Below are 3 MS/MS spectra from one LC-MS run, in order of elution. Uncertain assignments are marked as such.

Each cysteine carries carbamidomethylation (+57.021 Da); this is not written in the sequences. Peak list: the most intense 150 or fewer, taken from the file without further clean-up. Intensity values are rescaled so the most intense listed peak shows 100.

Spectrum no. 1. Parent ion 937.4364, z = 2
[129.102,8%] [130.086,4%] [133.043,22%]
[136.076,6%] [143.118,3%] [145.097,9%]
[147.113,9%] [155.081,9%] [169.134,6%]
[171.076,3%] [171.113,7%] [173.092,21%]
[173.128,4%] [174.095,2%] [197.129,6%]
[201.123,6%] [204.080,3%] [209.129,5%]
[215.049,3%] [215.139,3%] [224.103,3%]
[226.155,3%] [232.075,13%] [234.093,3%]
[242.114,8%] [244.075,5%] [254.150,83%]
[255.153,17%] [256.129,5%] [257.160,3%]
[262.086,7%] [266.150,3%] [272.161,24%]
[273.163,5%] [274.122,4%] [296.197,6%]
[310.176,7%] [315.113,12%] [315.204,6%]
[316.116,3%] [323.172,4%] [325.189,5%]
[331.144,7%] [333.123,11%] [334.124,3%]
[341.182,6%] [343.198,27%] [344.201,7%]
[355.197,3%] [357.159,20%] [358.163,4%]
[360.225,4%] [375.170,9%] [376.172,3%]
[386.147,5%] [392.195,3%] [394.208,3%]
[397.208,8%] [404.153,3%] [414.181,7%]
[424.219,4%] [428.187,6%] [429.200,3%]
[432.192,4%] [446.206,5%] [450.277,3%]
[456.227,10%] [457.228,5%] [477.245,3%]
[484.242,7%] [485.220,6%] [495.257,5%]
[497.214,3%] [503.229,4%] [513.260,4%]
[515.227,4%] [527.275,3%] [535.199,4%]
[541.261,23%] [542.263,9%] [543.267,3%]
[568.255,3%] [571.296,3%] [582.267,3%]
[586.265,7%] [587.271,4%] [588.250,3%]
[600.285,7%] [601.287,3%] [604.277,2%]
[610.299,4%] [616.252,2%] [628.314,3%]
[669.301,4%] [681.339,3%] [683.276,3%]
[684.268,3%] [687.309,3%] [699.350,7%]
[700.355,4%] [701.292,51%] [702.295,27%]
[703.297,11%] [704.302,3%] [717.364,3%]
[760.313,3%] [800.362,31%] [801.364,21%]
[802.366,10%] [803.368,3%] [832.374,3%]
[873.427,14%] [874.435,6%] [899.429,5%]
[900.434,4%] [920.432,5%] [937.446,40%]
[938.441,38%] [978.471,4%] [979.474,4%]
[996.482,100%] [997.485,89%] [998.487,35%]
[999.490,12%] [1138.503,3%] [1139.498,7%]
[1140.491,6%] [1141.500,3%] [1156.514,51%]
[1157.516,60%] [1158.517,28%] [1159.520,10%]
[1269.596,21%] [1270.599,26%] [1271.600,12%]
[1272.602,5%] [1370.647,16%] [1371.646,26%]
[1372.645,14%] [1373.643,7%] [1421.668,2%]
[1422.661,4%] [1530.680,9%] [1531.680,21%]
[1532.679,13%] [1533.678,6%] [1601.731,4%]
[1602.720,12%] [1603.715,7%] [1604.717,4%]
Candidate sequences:
1. ATVACTLCPVVCGSSYK with an M+1 precursor (0.99)
Peak annotations: y1-H2O 129.102, y1-NH3 130.086, Imm-C(cam) 133.043, Imm-Y 136.076, int. VA-CO 143.118, a2 145.097, y1 147.113, b2-H2O 155.081, int. PV-CO 169.134, int. VA 171.113, b2 173.092, int. TV-CO 173.128, b2 13C 174.095, int. PV 197.129, int. TV 201.123, int. AC-CO 204.080, int. TL 215.139, int. AC 232.075, int. CT-CO 234.093, int. CT-H2O 244.075, b3-H2O 254.150, b3-H2O 13C 255.153, int. CT 262.086, b3 272.161, b3 13C 273.163, int. LC 274.122, int. PVV 296.197, y2 310.176, int. ACT-H2O 315.113, a4 315.204, int. ACT-H2O 13C 316.116, b4-H2O 325.189, int. VAC 331.144, int. ACT 333.123, int. ACT 13C 334.124, b4 343.198, b4 13C 344.201, int. CPV 357.159, int. CPV 13C 358.163, int. CTL 375.170, int. CTL 13C 376.172, y3 397.208, int. TVAC 432.192, int. ACTL 446.206, int. CPVV 456.227, int. CPVV 13C 457.228, y4 484.242, b5-H2O 485.220, b5 503.229, int. CTLC 535.199, y5 541.261, y5 13C 542.263, y5 13C2 543.267, b6-H2O 586.265, b6-H2O 13C 587.271, int. PVVCGS 600.285, int. PVVCGS 13C 601.287, b6 604.277, y6-H2O 683.276, y6-NH3 684.268, b7-H2O 699.350, b7-H2O 13C 700.355, y6 701.292, y6 13C 702.295, y6 13C2 703.297, y6 13C3 704.302, b7 717.364, y7 800.362, y7 13C 801.364, y7 13C2 802.366, y7 13C3 803.368, y8 899.429, y8 13C 900.434, y9-H2O 978.471, y9-H2O 13C 979.474, y9 996.482, y9 13C 997.485, y9 13C2 998.487, y9 13C3 999.490, y10-H2O 1138.503, y10-H2O 13C 1139.498, y10 1156.514, y10 13C 1157.516, y10 13C2 1158.517, y10 13C3 1159.520, y11 1269.596, y11 13C 1270.599, y11 13C2 1271.600, y11 13C3 1272.602, y12 1370.647, y12 13C 1371.646, y12 13C2 1372.645, y12 13C3 1373.643, y13 1530.680, y13 13C 1531.680, y13 13C2 1532.679, y13 13C3 1533.678

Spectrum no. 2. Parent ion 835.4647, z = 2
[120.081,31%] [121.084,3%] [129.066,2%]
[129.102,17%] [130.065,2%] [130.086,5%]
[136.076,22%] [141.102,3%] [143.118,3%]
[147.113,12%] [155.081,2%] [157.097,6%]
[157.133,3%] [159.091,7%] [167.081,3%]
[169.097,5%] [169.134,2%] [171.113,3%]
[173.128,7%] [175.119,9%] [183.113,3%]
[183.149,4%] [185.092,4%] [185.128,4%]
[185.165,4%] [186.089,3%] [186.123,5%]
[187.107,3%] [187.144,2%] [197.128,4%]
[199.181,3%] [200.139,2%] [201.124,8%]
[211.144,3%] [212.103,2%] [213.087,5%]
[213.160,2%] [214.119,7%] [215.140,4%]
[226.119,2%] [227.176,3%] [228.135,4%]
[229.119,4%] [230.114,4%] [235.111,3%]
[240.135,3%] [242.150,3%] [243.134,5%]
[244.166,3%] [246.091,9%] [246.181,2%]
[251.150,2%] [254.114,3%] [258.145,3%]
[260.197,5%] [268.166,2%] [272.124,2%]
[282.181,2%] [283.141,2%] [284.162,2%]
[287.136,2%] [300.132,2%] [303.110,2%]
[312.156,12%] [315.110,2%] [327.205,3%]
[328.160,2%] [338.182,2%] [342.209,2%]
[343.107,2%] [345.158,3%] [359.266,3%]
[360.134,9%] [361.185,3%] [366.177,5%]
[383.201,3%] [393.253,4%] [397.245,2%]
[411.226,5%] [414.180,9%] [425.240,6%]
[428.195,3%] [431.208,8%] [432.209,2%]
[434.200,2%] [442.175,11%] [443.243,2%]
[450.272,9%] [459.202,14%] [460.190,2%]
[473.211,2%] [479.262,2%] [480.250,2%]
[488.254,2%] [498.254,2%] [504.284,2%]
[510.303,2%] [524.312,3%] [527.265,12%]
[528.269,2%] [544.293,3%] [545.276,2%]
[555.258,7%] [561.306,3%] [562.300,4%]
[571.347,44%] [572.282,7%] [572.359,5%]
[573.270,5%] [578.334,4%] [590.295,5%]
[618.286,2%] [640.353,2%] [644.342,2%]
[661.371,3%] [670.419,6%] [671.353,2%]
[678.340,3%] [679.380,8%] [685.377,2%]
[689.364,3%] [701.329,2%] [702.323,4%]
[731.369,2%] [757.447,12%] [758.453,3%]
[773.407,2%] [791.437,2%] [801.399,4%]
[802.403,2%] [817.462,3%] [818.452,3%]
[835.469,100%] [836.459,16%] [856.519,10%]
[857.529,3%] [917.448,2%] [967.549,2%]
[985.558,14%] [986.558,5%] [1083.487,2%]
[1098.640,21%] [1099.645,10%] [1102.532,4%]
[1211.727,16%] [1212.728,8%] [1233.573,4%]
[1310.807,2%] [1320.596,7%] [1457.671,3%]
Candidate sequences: not identified

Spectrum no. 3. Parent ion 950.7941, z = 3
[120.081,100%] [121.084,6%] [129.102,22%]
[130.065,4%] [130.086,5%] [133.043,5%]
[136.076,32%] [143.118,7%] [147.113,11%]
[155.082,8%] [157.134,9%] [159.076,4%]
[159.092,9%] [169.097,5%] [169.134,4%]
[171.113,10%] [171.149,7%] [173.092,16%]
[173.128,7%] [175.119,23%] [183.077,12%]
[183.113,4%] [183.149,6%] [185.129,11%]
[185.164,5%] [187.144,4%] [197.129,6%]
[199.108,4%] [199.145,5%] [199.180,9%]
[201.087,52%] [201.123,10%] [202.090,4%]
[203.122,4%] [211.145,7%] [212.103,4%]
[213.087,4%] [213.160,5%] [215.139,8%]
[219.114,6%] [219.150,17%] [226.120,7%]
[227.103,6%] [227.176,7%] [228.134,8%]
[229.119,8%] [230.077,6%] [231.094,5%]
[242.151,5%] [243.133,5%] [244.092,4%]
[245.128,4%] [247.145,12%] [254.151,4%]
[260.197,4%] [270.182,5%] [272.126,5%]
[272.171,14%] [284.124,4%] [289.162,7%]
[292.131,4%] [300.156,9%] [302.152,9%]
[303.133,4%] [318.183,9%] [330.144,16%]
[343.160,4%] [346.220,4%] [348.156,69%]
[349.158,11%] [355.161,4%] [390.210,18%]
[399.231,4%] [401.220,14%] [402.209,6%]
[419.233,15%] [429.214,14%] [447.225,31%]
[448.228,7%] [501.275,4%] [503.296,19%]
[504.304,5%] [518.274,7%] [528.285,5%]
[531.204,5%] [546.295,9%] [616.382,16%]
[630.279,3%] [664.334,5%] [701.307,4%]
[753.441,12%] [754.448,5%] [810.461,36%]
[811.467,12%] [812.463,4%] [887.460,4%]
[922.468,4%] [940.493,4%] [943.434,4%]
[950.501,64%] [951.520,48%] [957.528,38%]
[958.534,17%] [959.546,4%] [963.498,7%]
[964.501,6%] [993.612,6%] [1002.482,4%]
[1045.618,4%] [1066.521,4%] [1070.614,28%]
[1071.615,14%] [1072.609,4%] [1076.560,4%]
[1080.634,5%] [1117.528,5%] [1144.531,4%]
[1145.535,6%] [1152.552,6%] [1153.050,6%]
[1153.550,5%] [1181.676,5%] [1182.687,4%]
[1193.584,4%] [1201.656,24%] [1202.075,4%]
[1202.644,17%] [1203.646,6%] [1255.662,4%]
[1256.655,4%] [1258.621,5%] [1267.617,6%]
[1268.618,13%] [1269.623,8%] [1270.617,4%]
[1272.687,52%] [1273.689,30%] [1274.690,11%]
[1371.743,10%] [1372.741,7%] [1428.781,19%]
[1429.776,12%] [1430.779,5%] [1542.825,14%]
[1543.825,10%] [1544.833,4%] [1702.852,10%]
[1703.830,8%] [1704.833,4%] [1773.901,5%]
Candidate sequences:
1. EAFVVATENDACNGVAMLFGHLLTNR with an M+1 precursor (0.75)
2. EAFVVATEN(deam)DACNGVAMLFGHLLTNR (0.20)
Peak annotations (top candidate): Imm-F 120.081, Imm-F 13C 121.084, Imm-C(cam) 133.043, int. VA-CO 143.118, int. VA 171.113, int. VV-CO 171.149, a2 173.092, y1 175.119, b2-H2O 183.077, int. LT-CO 187.144, int. LT-H2O 197.129, int. VV 199.145, int. LL-CO 199.180, b2 201.087, b2 13C 202.090, int. LT 215.139, int. AF 219.114, int. FV-CO 219.150, int. LL 227.176, int. GVA 228.134, int. ND 230.077, int. EN 244.092, int. FV 247.145, int. VVA 270.182, y2 289.162, int. VAM 302.152, int. AFV 318.183, b3-H2O 330.144, b3 348.156, b3 13C 349.158, y3 390.210, a4 419.233, b4-H2O 429.214, b4 447.225, b4 13C 448.228, y4 503.296, y4 13C 504.304, b5-H2O 528.285, b5 546.295, y5 616.382, y6 753.441, y6 13C 754.448, y7 810.461, y7 13C 811.467, y16 2+ 887.460, y8-NH3 940.493, y8 957.528, y8 13C 958.534, y19 2+ 1066.521, y9 1070.614, y9 13C 1071.615, y9 13C2 1072.609, y21 2+ 1152.552, y21 2+ 13C 1153.050, y21 2+ 13C2 1153.550, y22-NH3 2+ 1193.584, y10 1201.656, y22 2+ 1202.075, y11-NH3 1255.662, y11-NH3 13C 1256.655, y11 1272.687, y11 13C 1273.689, y11 13C2 1274.690, y12 1371.743, y12 13C 1372.741, y13 1428.781, y13 13C 1429.776, y13 13C2 1430.779, y14 1542.825, y14 13C 1543.825, y14 13C2 1544.833, y15 1702.852, y16 1773.901

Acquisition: The proteins underwent trypsin digestion. Setup: Q Exactive HF, HCD.